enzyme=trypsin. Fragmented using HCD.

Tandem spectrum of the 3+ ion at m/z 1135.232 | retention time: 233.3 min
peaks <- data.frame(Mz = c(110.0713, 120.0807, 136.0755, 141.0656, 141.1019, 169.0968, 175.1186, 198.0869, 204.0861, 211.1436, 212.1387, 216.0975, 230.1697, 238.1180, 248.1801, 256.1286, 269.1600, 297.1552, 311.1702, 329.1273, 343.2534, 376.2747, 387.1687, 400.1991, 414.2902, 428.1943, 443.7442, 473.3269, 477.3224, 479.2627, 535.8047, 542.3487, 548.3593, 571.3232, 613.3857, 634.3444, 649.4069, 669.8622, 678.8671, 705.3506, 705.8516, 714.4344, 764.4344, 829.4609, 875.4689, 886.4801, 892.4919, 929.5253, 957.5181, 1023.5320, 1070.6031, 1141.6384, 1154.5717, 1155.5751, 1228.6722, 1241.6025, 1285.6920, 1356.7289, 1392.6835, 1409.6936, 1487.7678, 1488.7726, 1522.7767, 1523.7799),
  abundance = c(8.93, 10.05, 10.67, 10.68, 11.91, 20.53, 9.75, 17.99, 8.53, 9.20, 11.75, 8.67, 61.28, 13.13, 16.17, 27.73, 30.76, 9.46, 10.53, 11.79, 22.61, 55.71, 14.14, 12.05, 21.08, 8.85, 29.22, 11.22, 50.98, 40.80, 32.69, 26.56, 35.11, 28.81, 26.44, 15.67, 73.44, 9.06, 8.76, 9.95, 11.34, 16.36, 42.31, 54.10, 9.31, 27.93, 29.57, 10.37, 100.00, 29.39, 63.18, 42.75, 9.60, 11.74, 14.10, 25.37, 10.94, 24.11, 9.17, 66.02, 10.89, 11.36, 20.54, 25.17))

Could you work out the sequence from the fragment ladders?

The neutral mass of the precursor (m/z 1135.232, 3+) is 3402.674 Da.

y series, C-terminal end first, starting from the mass of water plus a proton (19.018):
y1 376.2747: +357.2569 = K(+229.16)
y2 477.3224: +101.0477 = T
y3 548.3593: +71.0369 = A
y4 649.4069: +101.0476 = T
y5 764.4344: +115.0275 = D
y6 892.4919: +128.0575 = Q
y7 1023.5320: +131.0401 = M
y8 1154.5717: +131.0397 = M
y9 1241.6025: +87.0308 = S
y11 1409.6936: +168.0911 = possibly A + P (order not shown)
y12 1522.7767: +113.0831 = L/I
How far from the last y ion to MH+? 1880.90 = a gap, left open

Take a proton (1.007) as the start and read the b series from the N-terminus:
b1 343.2534: +342.2461 = L/I with the terminal +229.16
b2 414.2902: +71.0368 = A
b3 542.3487: +128.0585 = Q
b4 613.3857: +71.0370 = A
b5 714.4344: +101.0487 = T
b6 829.4609: +115.0265 = D
b7 886.4801: +57.0192 = G
b8 957.5181: +71.0380 = A
b9 1070.6031: +113.0850 = L/I
b10 1141.6384: +71.0353 = A
b11 1228.6722: +87.0338 = S
b12 1285.6920: +57.0198 = G
b13 1356.7289: +71.0369 = A
b14 1487.7678: +131.0389 = M

From b 1487.7678, y 1522.7767 and the neutral mass: 394.14 = a gap, left open

From these steps alone: [TMT6plex]-LAQATDGALASGAM[394.14]L[168.0911]SMMQDTATK[TMT6plex]. Any L could be I.

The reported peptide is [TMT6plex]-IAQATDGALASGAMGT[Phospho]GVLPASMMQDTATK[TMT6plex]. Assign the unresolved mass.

GT[Phospho]GV weighs 394.125, for the gap of 394.14.
PA weighs 168.090, for the gap of 168.0911.
The peptide's calculated mass is 3402.664 Da.

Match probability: 0.99
Peaks accounted for: 376.27 = y1, 477.32 = y2, 548.36 = y3, 649.41 = y4, 764.43 = y5, 892.49 = y6, 1023.53 = y7, 1154.57 = y8, 1241.60 = y9, 1409.69 = y11, 705.35 = y11²⁺, 1522.78 = y12, 343.25 = b1, 414.29 = b2, 542.35 = b3, 613.39 = b4, 714.43 = b5, 829.46 = b6, 886.48 = b7, 957.52 = b8, 1070.60 = b9, 1141.64 = b10, 1228.67 = b11, 1285.69 = b12, 1356.73 = b13, 1487.77 = b14, 875.47 = y6-NH3, 929.53 = a8, 141.10 = internal PA-CO, 169.10 = internal PA, 198.09 = internal ASG-H2O, 211.14 = internal LP, 216.10 = internal ASG, 238.12 = internal PAS-H2O, 256.13 = internal PAS, 387.17 = internal PASM, 230.17 = tag ion, 705.85 = y11²⁺ M+1, 1155.58 = y8 M+1, 1488.77 = b14 M+1, 1523.78 = y12 M+1